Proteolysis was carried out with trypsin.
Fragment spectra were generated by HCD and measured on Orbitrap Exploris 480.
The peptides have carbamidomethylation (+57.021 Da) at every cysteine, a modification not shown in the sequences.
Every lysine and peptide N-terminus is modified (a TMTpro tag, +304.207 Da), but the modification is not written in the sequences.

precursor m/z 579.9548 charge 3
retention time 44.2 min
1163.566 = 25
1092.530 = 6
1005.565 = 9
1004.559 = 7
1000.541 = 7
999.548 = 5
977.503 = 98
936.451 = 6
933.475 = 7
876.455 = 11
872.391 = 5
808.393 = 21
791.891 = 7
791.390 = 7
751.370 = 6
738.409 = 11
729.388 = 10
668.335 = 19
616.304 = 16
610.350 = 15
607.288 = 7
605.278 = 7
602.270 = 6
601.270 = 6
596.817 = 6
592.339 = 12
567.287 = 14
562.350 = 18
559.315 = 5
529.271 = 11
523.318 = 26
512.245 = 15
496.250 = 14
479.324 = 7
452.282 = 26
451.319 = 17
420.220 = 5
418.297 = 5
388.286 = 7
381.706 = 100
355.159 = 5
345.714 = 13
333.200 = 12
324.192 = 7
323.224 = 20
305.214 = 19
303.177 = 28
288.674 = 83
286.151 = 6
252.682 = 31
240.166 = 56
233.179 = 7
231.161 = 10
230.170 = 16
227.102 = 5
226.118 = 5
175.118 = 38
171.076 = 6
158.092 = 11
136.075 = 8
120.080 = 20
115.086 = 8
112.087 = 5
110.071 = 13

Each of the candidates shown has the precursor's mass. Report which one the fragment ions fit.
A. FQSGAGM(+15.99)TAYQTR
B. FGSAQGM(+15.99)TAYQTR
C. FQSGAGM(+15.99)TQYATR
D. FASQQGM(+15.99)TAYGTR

Answer: D

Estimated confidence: 0.99
Interpreted peaks:
- 175.12: y1
- 496.25: y4
- 567.29: y5
- 668.34: y6
- 872.39: y8
- 452.28: b1
- 523.32: b2
- 610.35: b3
- 738.41: b4
- 158.09: y1-NH3
- 751.37: y7-CH4SO
- 808.39: y8-CH4SO
- 936.45: y9-CH4SO
- 592.34: b3-H2O
- 112.09: immonium R-NH3
- 120.08: immonium F
- 136.08: immonium Y
- 305.21: tag ion